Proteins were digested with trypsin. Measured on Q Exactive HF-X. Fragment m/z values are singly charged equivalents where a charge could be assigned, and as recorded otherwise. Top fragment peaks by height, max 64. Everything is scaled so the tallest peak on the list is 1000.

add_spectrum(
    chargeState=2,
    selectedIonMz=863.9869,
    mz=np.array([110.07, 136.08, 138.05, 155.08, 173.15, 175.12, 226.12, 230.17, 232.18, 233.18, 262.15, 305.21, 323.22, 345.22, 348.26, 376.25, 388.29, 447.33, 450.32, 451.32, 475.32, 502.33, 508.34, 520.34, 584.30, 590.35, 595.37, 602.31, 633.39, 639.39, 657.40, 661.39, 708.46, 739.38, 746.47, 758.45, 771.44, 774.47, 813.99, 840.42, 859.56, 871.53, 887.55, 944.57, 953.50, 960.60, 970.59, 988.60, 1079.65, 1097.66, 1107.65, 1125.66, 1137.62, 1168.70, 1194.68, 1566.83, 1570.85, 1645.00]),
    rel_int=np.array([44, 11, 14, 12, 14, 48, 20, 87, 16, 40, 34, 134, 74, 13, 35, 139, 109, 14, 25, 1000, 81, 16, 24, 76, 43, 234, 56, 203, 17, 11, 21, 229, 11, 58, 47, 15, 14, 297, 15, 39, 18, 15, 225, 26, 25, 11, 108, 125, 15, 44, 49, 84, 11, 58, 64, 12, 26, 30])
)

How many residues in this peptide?
Length: 10 residues.

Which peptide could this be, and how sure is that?
  [TMTpro]-AVDALLTHC[Trioxidation]K[TMTpro]: 90%

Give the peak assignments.
110.07 -> Imm-H; 305.21 -> whole tag; 348.26 -> a1; 376.25 -> b1; 447.33 -> a2; 451.32 -> y1; 475.32 -> b2; 584.30 -> y2-H2O; 590.35 -> b3; 602.31 -> y2; 633.39 -> a4; 661.39 -> b4; 739.38 -> y3; 746.47 -> a5; 774.47 -> b5; 840.42 -> y4; 859.56 -> a6; 887.55 -> b6; 953.50 -> y5; 960.60 -> a7; 970.59 -> b7-H2O; 988.60 -> b7; 1097.66 -> a8; 1107.65 -> b8-H2O; 1125.66 -> b8; 1137.62 -> y7

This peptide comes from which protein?
Ribosomal L1 domain-containing protein 1 (RSL1D1, O76021), residues 39 to 48.